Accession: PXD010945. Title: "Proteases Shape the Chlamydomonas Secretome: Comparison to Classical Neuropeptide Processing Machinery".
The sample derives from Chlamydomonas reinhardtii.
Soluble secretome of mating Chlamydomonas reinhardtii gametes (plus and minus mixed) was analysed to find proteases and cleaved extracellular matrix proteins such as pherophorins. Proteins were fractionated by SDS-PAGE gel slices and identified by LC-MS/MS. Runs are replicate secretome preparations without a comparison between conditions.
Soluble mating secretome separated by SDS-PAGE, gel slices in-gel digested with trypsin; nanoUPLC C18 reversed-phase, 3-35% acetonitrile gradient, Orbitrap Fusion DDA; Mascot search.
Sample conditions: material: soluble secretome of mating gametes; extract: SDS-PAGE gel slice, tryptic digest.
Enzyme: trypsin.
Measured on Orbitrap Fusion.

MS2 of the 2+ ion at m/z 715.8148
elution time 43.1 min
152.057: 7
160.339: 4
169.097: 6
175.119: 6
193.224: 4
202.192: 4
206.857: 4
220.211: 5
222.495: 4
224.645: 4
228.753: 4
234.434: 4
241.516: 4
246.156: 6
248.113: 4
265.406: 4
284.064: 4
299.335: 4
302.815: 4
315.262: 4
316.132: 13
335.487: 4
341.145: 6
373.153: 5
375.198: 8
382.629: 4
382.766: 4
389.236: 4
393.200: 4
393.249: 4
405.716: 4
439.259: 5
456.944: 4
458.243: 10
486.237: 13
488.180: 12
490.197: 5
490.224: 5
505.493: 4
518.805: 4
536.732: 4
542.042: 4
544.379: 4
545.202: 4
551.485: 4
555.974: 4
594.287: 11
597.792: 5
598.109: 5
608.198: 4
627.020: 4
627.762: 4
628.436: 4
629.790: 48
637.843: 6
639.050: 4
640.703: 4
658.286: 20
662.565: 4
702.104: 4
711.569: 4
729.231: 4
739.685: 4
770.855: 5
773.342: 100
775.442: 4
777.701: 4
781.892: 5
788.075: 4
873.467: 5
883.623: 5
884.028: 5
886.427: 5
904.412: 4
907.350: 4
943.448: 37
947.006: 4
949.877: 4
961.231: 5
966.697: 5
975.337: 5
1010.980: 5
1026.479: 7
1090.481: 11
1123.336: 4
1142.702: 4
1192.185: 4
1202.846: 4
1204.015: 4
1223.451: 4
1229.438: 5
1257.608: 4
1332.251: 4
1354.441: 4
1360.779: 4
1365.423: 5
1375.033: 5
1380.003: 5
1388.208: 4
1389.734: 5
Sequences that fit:
- GDPAM[Oxidation]GLPADDEAR - 99%
Modifications: oxidation on M5
Chemical formula: C57H91N17O24S
Matched intensity: 47%
Protein match: Alanine--tRNA ligase (CHLRE_02g143200v5, A0A2K3E3Y9)
Location: 357-370
Protein's organism: Chlamydomonas reinhardtii
Measured neutral mass: 1429.615 Da
Order not shown by the fragments: G1-D2, P3-A4, P8-D10
Assigned peaks:
mz,ion
773.34,y7+
629.79,y12++
943.45,y9+
658.29,b7+
486.24,int(PAM[Oxidation]GL)
316.13,int(PAM[Oxidation])
488.18,b5+
594.29,b7-CH4SO+
1090.48,y10+
375.20,y3+
1026.48,y10-CH4SO+
246.16,y2+
341.15,b4+
175.12,y1+
886.43,y8+
597.79,y12-CH4SO++
373.15,int(PAM[Oxidation]G)
490.22,y4+
545.20,b6+